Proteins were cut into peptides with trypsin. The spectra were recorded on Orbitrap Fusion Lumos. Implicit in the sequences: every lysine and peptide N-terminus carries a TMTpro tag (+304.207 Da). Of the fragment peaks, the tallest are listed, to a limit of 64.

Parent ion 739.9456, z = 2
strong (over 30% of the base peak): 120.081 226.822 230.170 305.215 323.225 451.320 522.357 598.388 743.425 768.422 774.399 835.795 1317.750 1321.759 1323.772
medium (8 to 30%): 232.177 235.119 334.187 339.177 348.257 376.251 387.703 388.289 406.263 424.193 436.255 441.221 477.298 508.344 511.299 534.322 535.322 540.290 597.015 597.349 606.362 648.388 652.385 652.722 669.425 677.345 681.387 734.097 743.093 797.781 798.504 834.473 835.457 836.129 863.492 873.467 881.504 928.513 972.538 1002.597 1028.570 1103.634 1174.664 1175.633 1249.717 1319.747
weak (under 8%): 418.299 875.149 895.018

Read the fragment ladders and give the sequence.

Precursor m/z = 739.9456, charge = 2+, neutral mass = 1477.877 Da.

y ions read from the C-terminal end; the starting point is water plus a proton (19.018):
y1 451.320: +432.302 = K(+304.21)
y2 598.388: +147.068 = F
y4 798.504: +200.116 = perhaps L/I + S, or T + V (order unknown)
y6 1002.597: +204.093 = perhaps F + G (order unknown)
y7 1103.634: +101.037 = T
Subtract the last y ion from the whole peptide (MH+): 375.25 = A with the terminal +304.21

Reading the b ions from the N-terminus, with a proton (1.007) as the start:
b1 376.251: +375.244 = A with the terminal +304.21
b2 477.298: +101.047 = T
b3 534.322: +57.024 = G
b4 681.387: +147.065 = F
b5 768.422: +87.035 = S
b6 881.504: +113.082 = L/I
b7 1028.570: +147.066 = F
Last b ion to whole peptide (MH+, less water): 432.30 = K(+304.21)

matched_peptide = ATGFSIFK; calculated_mass = 1477.879 Da. Caveat: nothing in these steps tells L from I.

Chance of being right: 99%
Identified fragments: imm. F 120.081, cleaved tag 305.215, a1 348.257, b1 376.251, y1 451.320, b2 477.298, b3 534.322, y2 598.388, b4 681.387, b5 768.422, y4 798.504, b6-H2O 863.492, b6 881.504, y6 1002.597, b7 1028.570, y7 1103.634